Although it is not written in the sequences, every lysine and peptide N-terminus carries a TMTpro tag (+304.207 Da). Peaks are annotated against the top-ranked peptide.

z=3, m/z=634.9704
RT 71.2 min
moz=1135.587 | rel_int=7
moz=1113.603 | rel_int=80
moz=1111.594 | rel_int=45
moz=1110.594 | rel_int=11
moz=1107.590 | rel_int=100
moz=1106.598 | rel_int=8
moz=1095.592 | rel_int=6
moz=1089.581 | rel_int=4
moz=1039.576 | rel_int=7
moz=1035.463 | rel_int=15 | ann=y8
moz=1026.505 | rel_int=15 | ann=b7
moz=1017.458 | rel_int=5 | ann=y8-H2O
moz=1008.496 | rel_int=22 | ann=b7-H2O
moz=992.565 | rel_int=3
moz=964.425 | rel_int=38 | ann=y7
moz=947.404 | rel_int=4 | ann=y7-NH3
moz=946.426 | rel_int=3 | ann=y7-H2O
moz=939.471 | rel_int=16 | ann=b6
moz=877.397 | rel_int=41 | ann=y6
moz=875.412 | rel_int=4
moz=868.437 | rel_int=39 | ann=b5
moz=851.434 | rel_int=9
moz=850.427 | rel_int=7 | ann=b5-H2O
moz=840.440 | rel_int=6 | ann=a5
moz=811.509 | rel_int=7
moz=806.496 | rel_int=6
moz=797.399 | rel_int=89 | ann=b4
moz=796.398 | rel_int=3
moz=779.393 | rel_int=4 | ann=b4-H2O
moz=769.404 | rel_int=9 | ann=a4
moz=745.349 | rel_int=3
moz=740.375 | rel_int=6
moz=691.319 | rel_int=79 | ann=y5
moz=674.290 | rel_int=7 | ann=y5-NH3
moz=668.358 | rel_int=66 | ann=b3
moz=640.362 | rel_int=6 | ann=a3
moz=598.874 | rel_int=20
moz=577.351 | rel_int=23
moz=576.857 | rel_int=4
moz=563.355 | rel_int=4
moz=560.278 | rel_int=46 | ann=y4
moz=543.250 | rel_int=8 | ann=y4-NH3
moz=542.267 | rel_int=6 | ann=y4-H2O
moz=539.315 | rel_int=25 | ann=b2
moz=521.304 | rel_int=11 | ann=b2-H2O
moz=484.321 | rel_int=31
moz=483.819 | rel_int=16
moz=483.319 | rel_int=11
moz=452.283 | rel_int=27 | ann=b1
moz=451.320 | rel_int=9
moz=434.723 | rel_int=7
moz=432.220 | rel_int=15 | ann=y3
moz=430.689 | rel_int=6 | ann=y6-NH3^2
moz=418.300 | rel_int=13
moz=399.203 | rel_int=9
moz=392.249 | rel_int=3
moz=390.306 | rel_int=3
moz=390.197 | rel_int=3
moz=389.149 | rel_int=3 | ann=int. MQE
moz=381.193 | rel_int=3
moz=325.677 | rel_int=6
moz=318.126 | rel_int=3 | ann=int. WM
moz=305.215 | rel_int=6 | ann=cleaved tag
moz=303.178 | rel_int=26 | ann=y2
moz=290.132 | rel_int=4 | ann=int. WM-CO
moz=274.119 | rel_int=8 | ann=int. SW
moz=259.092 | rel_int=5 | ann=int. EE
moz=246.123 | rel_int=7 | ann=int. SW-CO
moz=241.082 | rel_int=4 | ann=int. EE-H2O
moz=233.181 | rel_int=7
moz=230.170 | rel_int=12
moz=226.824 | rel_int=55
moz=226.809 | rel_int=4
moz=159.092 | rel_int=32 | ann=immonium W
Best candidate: FSEEAASWMQEQR
Assignment confidence: 99%
Molecular formula: C76[13C]7H124N20[15N]2O27S
Calculated mass: 1901.8903 Da
Cleavages seen: 11 of 12

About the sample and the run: The digesting enzyme was trypsin. Note that the instrument was Orbitrap Fusion Lumos.